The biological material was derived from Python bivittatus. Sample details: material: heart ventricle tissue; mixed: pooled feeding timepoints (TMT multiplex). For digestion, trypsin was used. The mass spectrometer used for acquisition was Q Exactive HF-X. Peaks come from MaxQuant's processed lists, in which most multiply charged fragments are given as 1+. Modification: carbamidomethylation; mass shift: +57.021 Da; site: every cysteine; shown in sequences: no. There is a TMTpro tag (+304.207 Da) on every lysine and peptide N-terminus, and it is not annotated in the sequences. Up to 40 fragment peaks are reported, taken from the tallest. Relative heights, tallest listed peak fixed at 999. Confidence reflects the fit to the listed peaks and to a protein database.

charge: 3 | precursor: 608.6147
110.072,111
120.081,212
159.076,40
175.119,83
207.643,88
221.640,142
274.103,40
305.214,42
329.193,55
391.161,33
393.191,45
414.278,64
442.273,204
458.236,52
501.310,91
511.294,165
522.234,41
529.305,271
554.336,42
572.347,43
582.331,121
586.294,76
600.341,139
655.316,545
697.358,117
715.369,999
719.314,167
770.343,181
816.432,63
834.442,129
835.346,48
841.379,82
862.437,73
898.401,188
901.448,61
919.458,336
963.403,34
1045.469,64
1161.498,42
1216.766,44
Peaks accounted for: {"y1": 175.119, "y3": 393.191, "y4": 522.234, "y6": 719.314, "b1": 442.273, "b1^2": 221.640, "b2": 529.305, "b3": 600.341, "b4": 715.369, "b5": 862.437, "b6": 919.458, "y3-64": 329.193, "y4-64": 458.236, "y5-64": 586.294, "y6-64": 655.316, "y7-64": 770.343, "y8-64": 841.379, "y9-64": 898.401, "y10-64": 1045.469, "b2-18": 511.294, "b3-18": 582.331, "b4-18": 697.358, "b6-18": 901.448, "a1": 414.278, "a2": 501.310, "a3": 572.347, "a5": 834.442, "internal SA": 159.076, "internal SAD": 274.103, "internal ADFG": 391.161, "imm H": 110.072, "imm F": 120.081, "whole tag": 305.214}
Rank 1: HSADFGADS(-h2o)QEAM(ox)R
Reliability: 85%
Modified residues: dehydration on S9 and oxidation on M13
Calculated mass: 1822.8229 Da
Error: -0.3 ppm
Backbone bonds with an ion: 10 of 13
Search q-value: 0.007
Taxon: Python bivittatus
Observed mass: 1822.822 Da
Order taken from the database: A7-D8, S9-Q10, A12-M13